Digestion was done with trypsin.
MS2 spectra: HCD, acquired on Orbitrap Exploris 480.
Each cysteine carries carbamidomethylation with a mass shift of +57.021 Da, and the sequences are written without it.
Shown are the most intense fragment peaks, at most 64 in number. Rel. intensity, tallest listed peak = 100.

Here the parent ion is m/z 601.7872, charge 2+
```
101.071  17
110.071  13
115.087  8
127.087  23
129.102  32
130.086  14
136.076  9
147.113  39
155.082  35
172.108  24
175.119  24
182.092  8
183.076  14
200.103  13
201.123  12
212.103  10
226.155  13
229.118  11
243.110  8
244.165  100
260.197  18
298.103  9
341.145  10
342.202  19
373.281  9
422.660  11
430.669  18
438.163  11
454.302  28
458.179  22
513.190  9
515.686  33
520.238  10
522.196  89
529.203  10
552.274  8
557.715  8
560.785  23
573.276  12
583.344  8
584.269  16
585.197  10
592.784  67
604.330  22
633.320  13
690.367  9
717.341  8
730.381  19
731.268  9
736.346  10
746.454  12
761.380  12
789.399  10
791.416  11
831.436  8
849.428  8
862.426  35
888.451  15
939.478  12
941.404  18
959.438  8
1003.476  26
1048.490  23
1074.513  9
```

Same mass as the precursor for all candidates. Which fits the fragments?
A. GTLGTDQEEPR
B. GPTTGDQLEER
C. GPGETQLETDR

GPGETQLETDR, candidate C. How many b and y ions match? 2 for A, 4 for B and 10 for C.

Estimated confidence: 99%
Interpreted peaks: y1 at 175.119 | y4 at 520.238 | y5 at 633.320 | y6 at 761.380 | y7 at 862.426 | y9 at 1048.490 | y10^2 at 573.276 | b2 at 155.082 | b3 at 212.103 | b4 at 341.145 | a2 at 127.087 | p-H2O^2 at 592.784 | Q immonium at 101.071
Further peaks fit a co-eluting peptide: QADGTM[Oxidation]EPLPK, charge 2, m/z 601.79; its peaks: y1 at 147.113 | b2 at 200.103 | y2 at 244.165 | y4 at 454.302 | y5 at 583.344 | y6 at 730.381 | y8 at 888.451 | y9 at 1003.476 | y10 at 1074.513